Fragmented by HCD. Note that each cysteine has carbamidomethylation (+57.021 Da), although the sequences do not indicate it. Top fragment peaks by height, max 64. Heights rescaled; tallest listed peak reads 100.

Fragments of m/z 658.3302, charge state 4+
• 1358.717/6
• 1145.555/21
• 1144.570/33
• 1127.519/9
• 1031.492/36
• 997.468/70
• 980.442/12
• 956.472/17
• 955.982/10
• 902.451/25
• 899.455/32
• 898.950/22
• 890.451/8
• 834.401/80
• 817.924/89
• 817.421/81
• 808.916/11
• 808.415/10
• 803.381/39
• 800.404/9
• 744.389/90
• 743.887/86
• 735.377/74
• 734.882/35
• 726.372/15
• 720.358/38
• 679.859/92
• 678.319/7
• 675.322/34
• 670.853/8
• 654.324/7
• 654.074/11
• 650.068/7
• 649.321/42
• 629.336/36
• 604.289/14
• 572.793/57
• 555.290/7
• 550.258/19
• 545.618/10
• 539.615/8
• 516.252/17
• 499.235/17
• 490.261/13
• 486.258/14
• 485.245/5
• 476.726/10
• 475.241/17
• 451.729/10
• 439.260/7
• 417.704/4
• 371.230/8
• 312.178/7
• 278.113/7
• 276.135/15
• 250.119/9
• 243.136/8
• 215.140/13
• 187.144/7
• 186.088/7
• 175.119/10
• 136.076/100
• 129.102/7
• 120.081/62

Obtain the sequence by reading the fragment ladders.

With m/z 658.3302 and charge 4+, the precursor has a neutral mass of 2629.292 Da.

y-ion series, C-terminus onward, starting at 19.018 (water plus a proton):
y1 175.119: +156.101 = R
y2 312.178: +137.059 = H
y3 475.241: +163.063 = Y
y4 604.289: +129.048 = E
y5 675.322: +71.033 = A
y6 803.381: +128.059 = Q
y7 902.451: +99.070 = V
y8 1031.492: +129.041 = E
y9 1144.570: +113.078 = L/I
y11 1358.717: +214.147 = tentatively L/I + T, order unknown
From the last y ion to the intact peptide (MH+): 1271.58 = residues left unassigned

With a proton (1.007) as the starting point, the b ladder from the N-terminus reads:
b? 371.230: +370.223 = residues left unassigned
b? 486.258: +115.028 = D
b? 649.321: +163.063 = Y
b? 720.358: +71.037 = A
b? 834.401: +114.043 = N
b? 997.468: +163.067 = Y

b 997.468 plus y 1358.717 differs from the neutral mass plus two protons by 275.12 = tentatively F + Q, or K + M(+15.99), order unknown

That gives {370.223}DYANY{275.12}{214.147}LEVQAEYHR; these steps do not settle the rest. Mass does not tell L from I, so L stands for either.

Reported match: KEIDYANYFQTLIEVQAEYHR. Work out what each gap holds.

KEI weighs 370.222, for the gap of 370.223.
FQ weighs 275.127, for the gap of 275.12.
TL weighs 214.132, for the gap of 214.147.
Total: 2629.281 Da calculated, 2629.292 Da from the precursor.

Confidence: 0.99
Interpreted peaks: 120.081 immonium F; 136.076 immonium Y; 175.119 y1; 186.088 internal-AN; 187.144 internal-TL-CO; 215.140 internal-TL; 243.136 internal-EI; 250.119 internal-NY-CO; 276.135 internal-FQ; 278.113 internal-NY; 312.178 y2; 371.230 b3; 417.704 b7^2; 451.729 y7^2; 475.241 y3; 486.258 b4; 499.235 b8^2; 516.252 y8^2; 572.793 y9^2; 604.289 y4; 629.336 y10^2; 649.321 b5; 654.074 parent-NH3^4; 654.324 parent-NH3^4 iso1; 670.853 y11-H2O^2; 675.322 y5; 678.319 b11-H2O^2; 679.859 y11^2; 720.358 b6; 734.882 y12-H2O^2; 735.377 y12-NH3^2; 743.887 y12^2; 744.389 y12^2 iso1; 800.404 b13^2; 803.381 y6; 808.415 y13-H2O^2; 808.916 y13-NH3^2; 817.421 y13^2; 817.924 y13^2 iso1; 834.401 b7; 898.950 y14^2; 899.455 y14^2 iso1; 902.451 y7; 955.982 y15^2; 980.442 b8-NH3; 997.468 b8; 1031.492 y8; 1144.570 y9; 1358.717 y11